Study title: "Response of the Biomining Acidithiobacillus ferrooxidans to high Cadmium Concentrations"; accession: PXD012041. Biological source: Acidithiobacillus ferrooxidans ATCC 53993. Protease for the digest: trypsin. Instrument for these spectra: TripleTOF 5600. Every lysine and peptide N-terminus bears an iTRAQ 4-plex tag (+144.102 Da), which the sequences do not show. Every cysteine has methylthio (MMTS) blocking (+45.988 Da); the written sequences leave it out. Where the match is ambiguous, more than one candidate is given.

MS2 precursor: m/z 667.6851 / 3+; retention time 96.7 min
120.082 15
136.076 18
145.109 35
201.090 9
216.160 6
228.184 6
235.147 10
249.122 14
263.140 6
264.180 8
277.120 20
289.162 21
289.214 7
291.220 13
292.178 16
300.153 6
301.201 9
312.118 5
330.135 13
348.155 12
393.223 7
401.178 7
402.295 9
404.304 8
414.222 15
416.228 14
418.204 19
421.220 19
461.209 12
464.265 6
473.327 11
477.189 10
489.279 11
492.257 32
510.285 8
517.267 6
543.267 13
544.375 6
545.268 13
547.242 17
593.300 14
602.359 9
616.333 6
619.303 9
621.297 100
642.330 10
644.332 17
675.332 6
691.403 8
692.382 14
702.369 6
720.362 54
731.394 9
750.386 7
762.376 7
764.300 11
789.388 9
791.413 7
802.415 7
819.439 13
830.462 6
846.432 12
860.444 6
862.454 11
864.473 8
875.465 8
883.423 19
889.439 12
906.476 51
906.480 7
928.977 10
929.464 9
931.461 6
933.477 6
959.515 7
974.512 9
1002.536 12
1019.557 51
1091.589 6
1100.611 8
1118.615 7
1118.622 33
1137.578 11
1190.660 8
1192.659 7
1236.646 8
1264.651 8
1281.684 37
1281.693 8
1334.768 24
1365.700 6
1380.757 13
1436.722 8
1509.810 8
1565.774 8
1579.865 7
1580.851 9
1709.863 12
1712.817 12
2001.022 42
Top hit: FEAEVYVLSKEEGGR
Est. probability: 99%
Calculated monoisotopic mass: 2000.0458 Da
Share of listed intensity explained: 53%
Backbone bonds with an ion: 12 of 14
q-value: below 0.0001
Residues the ladder does not order: G13-R15
Assignments:
y3 +GGR 289.162
y4 +E 418.204
y5 +E 547.242
y6 +K 819.439
y7 +S 906.476
y8 +L 1019.557
y8++ 510.285
y9 +V 1118.622
y10 +Y 1281.693
y11 +V 1380.757
y12 +E 1509.810
y13 +A 1580.851
y14 +E 1709.863
b1 +F 292.178
b2 +E 421.220
b3 +A 492.257
b4 +E 621.297
b5 +V 720.362
b6 +Y 883.423
y4-NH3 401.178
y4-NH3++ 201.090
y6-NH3 802.415
y7-NH3 889.439
y8-NH3 1002.536
y9-H2O 1100.611
y10-NH3 1264.651
y14-H2O++ 846.432
b5-H2O 702.369
a1 264.180
a2 393.223
a3 464.265
a4 593.300
internal-VY 263.140
internal-AEV 300.153
internal-SKE 489.279
internal-LSKE 602.359
imm. F 120.082
imm. Y 136.076
intact tag 145.109